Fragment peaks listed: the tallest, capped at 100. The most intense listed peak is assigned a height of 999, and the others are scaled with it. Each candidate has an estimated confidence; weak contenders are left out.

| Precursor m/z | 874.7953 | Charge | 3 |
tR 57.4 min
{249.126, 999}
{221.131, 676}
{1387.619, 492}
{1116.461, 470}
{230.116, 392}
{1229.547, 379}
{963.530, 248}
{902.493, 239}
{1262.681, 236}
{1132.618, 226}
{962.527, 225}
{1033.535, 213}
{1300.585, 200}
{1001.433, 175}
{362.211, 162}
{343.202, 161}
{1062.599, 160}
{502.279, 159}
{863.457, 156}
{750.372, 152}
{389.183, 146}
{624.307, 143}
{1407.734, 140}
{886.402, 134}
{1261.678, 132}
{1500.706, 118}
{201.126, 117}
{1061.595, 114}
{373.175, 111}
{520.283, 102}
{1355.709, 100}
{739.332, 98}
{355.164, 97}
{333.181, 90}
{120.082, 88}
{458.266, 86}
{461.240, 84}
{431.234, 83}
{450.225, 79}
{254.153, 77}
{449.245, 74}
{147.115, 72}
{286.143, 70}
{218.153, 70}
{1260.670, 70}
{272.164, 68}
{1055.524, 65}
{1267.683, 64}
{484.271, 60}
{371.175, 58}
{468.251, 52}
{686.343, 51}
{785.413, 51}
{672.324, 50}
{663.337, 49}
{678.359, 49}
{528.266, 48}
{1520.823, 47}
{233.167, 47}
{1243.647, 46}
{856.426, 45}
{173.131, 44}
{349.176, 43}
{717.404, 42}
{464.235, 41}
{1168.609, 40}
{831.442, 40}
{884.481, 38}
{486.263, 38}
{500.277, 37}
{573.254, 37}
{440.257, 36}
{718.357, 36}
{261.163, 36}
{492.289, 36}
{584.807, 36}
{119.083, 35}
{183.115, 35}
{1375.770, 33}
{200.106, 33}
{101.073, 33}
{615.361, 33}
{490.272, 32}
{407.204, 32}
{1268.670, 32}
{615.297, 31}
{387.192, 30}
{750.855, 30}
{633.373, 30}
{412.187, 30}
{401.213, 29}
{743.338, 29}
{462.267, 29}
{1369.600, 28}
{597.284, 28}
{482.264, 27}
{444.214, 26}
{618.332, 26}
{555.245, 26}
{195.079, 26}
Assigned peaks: 147.115 -> y1 +K, 718.357 -> y7, 831.442 -> y8 +L, 1355.709 -> y13, 678.359 -> y13++, 1061.595 -> y20++, 743.338 -> b6, 856.426 -> b7 +I, 464.235 -> b8++ +A, 1055.524 -> b9 +Q, 528.266 -> b9++, 1168.609 -> b10 +L, 584.807 -> b10++, 1267.683 -> b11 +V, 101.073 -> immonium Q
Proposed sequence: DRNDELIAQLVPENAILAQNSNGK
Reliability: highly likely
Close rivals: -
Calculated mass: 2621.3409 Da
Mass error: +8.8 ppm
Matched intensity: 8%
Bonds covered: 10 of 23
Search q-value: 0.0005
Precursor neutral mass: 2621.364 Da
Probably co-isolated: TFISALDDFDYQDAK [z=2] - 218.153 -> y2, 249.126 -> b2, 333.181 -> y3, 362.211 -> b3, 449.245 -> b4, 461.240 -> y4, 520.283 -> b5, 624.307 -> y5, 633.373 -> b6, 739.332 -> y6, 886.402 -> y7, 1001.433 -> y8, 1116.461 -> y9, 1229.547 -> y10, 1300.585 -> y11, 1387.619 -> y12, 1500.706 -> y13

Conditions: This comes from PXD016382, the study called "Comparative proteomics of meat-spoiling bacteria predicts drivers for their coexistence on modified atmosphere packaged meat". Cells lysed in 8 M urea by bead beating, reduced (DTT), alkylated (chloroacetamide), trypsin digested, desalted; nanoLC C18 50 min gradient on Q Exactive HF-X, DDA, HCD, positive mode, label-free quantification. Proteolytic enzyme: trypsin. Data were collected with HCD fragmentation on Q Exactive HF-X.